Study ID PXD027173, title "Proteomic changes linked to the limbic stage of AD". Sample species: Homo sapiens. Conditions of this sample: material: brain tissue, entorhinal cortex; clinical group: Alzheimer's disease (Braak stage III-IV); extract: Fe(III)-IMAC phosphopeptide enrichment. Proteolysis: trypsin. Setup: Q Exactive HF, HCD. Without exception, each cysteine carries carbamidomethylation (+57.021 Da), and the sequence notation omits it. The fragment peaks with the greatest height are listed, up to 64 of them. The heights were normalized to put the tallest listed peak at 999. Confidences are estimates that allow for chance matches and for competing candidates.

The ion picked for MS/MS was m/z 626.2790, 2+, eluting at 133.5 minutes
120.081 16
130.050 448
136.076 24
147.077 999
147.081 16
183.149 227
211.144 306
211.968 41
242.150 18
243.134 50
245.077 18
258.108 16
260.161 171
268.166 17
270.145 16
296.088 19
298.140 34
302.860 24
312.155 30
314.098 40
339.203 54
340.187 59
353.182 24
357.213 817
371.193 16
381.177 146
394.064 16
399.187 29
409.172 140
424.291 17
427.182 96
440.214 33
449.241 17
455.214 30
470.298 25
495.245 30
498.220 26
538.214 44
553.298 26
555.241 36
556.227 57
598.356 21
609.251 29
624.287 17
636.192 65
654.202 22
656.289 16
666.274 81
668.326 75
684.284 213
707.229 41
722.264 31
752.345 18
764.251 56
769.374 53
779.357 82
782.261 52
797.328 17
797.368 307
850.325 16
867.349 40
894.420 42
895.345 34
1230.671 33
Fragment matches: 147.08 -> y1 | 260.16 -> y2 | 357.21 -> y3 | 470.30 -> y4 | 598.36 -> y6 | 245.08 -> b2 | 654.20 -> b5 | 782.26 -> b7 | 895.35 -> b8 | 130.05 -> y1-NH3 | 242.15 -> y2-H2O | 243.13 -> y2-NH3 | 339.20 -> y3-H2O | 340.19 -> y3-NH3 | 314.10 -> b3-H3PO4 | 394.06 -> b3-H2O | 427.18 -> b4-H3PO4 | 556.23 -> b5-H3PO4 | 636.19 -> b5-H2O | 707.23 -> b6-H2O | 684.28 -> b7-H3PO4 | 764.25 -> b7-H2O | 797.37 -> b8-H3PO4 | 894.42 -> b9-H3PO4 | 867.35 -> a8 | 183.15 -> int LP-CO | 211.14 -> int LP | 258.11 -> int EAG | 268.17 -> int GLP | 371.19 -> int LEAG
Leading candidate: EDS(+79.97)LEAGLPLQ, confident
PTMs: phosphorylation on S3 | Formula: C50H83N12O23P | Precursor error: +0.2 ppm | Bonds covered: 6 of 10 | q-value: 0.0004 | Species: Homo sapiens | Specificity: one end was not made by the enzyme | Stretches of unproven order: E1-D2, S3-E5, A6-G7